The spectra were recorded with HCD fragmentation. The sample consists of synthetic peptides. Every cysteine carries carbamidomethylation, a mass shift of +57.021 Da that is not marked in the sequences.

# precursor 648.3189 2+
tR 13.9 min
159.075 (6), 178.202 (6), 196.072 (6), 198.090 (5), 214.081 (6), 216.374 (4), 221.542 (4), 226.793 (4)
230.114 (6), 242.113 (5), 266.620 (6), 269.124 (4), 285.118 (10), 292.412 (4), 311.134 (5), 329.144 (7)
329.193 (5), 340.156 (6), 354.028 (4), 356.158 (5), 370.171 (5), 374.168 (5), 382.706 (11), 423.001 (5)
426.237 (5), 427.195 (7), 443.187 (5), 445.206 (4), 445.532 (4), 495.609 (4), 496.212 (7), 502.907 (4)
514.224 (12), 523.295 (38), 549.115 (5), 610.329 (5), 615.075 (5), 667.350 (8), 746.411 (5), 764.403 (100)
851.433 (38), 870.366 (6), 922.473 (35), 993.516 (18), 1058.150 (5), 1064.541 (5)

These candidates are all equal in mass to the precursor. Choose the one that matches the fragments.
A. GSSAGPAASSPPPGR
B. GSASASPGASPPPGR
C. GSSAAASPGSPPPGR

C fits best. Counting the matched b and y ions gives 5 for A, 6 for B and 12 for C.

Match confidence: confident
Annotated peaks:
329.193 y_3
523.295 y_5
610.329 y_6
667.350 y_7
764.403 y_8
382.706 y_8++
851.433 y_9
922.473 y_10
993.516 y_11
1064.541 y_12
374.168 b_5
445.206 b_6
214.081 b_3-H2O
285.118 b_4-H2O
356.158 b_5-H2O
427.195 b_6-H2O
514.224 b_7-H2O
159.075 internal-SA
230.114 internal-SAA
242.113 internal-SPG
329.144 internal-SPGS